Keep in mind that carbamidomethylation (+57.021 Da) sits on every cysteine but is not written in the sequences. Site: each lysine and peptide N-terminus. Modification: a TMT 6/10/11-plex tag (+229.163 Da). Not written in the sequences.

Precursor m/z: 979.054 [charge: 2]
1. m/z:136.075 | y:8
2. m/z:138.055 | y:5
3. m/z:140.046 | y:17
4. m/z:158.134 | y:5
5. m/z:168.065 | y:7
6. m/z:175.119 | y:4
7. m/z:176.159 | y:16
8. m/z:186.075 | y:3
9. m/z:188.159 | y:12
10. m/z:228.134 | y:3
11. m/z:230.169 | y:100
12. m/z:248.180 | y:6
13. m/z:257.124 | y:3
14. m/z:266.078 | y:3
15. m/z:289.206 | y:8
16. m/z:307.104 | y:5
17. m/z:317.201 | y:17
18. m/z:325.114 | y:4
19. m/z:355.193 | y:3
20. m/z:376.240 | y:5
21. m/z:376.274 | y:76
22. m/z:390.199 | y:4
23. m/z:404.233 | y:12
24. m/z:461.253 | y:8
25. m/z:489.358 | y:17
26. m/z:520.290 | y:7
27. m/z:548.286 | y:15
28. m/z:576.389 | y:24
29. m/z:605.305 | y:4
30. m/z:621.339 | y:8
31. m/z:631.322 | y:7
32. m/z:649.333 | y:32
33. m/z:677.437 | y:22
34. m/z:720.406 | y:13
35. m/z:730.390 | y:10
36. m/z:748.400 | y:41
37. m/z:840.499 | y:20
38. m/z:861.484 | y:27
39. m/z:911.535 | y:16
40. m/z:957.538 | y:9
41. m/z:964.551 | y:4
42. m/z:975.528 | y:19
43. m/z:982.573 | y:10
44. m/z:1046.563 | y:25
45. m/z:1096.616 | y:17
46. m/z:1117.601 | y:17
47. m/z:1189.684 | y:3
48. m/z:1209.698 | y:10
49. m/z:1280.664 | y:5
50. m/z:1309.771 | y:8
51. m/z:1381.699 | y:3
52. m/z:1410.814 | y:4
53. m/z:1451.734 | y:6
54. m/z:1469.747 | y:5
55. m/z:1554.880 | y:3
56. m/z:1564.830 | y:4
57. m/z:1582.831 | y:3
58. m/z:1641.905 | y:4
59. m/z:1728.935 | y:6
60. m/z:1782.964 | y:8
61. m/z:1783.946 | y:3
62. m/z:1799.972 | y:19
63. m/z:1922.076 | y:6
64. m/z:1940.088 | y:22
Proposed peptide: SSGSTVINAAYTSIK, 99%
Calculated monoisotopic mass: 1956.0934 Da; Bond coverage: 14 of 14; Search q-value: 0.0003; Measured neutral mass: 1956.093 Da; Stretches of unproven order: none
Peaks accounted for:
1. m/z:136.075 | y:8 | ann:Y immonium
2. m/z:138.055 | y:5 | ann:?
3. m/z:140.046 | y:17 | ann:?
4. m/z:158.134 | y:5 | ann:?
5. m/z:168.065 | y:7 | ann:?
6. m/z:175.119 | y:4 | ann:?
7. m/z:176.159 | y:16 | ann:?
8. m/z:186.075 | y:3 | ann:?
9. m/z:188.159 | y:12 | ann:?
10. m/z:228.134 | y:3 | ann:int IN
11. m/z:230.169 | y:100 | ann:intact tag
12. m/z:248.180 | y:6 | ann:?
13. m/z:257.124 | y:3 | ann:int NAA
14. m/z:266.078 | y:3 | ann:?
15. m/z:289.206 | y:8 | ann:a1+
16. m/z:307.104 | y:5 | ann:?
17. m/z:317.201 | y:17 | ann:b1+
18. m/z:325.114 | y:4 | ann:?
19. m/z:355.193 | y:3 | ann:?
20. m/z:376.240 | y:5 | ann:a2+
21. m/z:376.274 | y:76 | ann:y1+
22. m/z:390.199 | y:4 | ann:?
23. m/z:404.233 | y:12 | ann:b2+
24. m/z:461.253 | y:8 | ann:b3+
25. m/z:489.358 | y:17 | ann:y2+
26. m/z:520.290 | y:7 | ann:a4+
27. m/z:548.286 | y:15 | ann:b4+
28. m/z:576.389 | y:24 | ann:y3+
29. m/z:605.305 | y:4 | ann:?
30. m/z:621.339 | y:8 | ann:a5+
31. m/z:631.322 | y:7 | ann:b5-H2O+
32. m/z:649.333 | y:32 | ann:b5+
33. m/z:677.437 | y:22 | ann:y4+
34. m/z:720.406 | y:13 | ann:a6+
35. m/z:730.390 | y:10 | ann:b6-H2O+
36. m/z:748.400 | y:41 | ann:b6+
37. m/z:840.499 | y:20 | ann:y5+
38. m/z:861.484 | y:27 | ann:b7+
39. m/z:911.535 | y:16 | ann:y6+
40. m/z:957.538 | y:9 | ann:?
41. m/z:964.551 | y:4 | ann:?
42. m/z:975.528 | y:19 | ann:b8+
43. m/z:982.573 | y:10 | ann:y7+
44. m/z:1046.563 | y:25 | ann:b9+
45. m/z:1096.616 | y:17 | ann:y8+
46. m/z:1117.601 | y:17 | ann:b10+
47. m/z:1189.684 | y:3 | ann:?
48. m/z:1209.698 | y:10 | ann:y9+
49. m/z:1280.664 | y:5 | ann:b11+
50. m/z:1309.771 | y:8 | ann:?
51. m/z:1381.699 | y:3 | ann:b12+
52. m/z:1410.814 | y:4 | ann:?
53. m/z:1451.734 | y:6 | ann:?
54. m/z:1469.747 | y:5 | ann:?
55. m/z:1554.880 | y:3 | ann:?
56. m/z:1564.830 | y:4 | ann:?
57. m/z:1582.831 | y:3 | ann:?
58. m/z:1641.905 | y:4 | ann:?
59. m/z:1728.935 | y:6 | ann:?
60. m/z:1782.964 | y:8 | ann:?
61. m/z:1783.946 | y:3 | ann:?
62. m/z:1799.972 | y:19 | ann:?
63. m/z:1922.076 | y:6 | ann:?
64. m/z:1940.088 | y:22 | ann:?

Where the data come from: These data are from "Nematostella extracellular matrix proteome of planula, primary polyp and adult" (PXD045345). Biological source: Nematostella vectensis. Recorded for this sample: material: decellularized mesoglea (extracellular matrix). Peptides were produced with trypsin as the protease. Which instrument? Q Exactive.